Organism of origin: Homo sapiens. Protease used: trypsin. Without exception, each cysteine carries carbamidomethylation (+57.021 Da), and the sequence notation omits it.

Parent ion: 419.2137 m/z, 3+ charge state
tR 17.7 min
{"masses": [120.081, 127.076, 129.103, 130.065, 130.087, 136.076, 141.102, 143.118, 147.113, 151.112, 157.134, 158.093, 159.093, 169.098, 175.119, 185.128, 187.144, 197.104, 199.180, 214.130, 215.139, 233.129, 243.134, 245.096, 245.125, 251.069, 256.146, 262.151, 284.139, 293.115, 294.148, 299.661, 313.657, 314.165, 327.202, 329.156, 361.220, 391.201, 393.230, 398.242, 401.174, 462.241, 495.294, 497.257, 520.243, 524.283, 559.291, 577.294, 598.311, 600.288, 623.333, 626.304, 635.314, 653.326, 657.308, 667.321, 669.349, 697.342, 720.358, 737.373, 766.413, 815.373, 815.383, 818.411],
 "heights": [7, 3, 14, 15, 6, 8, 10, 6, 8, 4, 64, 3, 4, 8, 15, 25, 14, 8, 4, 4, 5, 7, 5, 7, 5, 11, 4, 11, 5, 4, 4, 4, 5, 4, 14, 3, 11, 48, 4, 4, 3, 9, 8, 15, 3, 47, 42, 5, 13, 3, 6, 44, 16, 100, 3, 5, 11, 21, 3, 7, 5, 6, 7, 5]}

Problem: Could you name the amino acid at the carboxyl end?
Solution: Lysine, K.

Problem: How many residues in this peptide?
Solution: It contains 11 residues.

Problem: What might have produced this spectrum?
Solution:
1) GRPWEAPAPM(ox)K (very strong)

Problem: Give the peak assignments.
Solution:
y1: 147.113
y2: 294.148
y3: 391.201
y4: 462.241
y5: 559.291
b2: 214.130
b4: 497.257
b5: 626.304
b5^2+: 313.657
b6: 697.342
y1-H2O: 129.103
y1-NH3: 130.087
y3-CH4SO: 327.202
y4-CH4SO: 398.242
y5-CH4SO: 495.294
b2-NH3: 197.104
a5: 598.311
a6: 669.349
immonium W: 159.093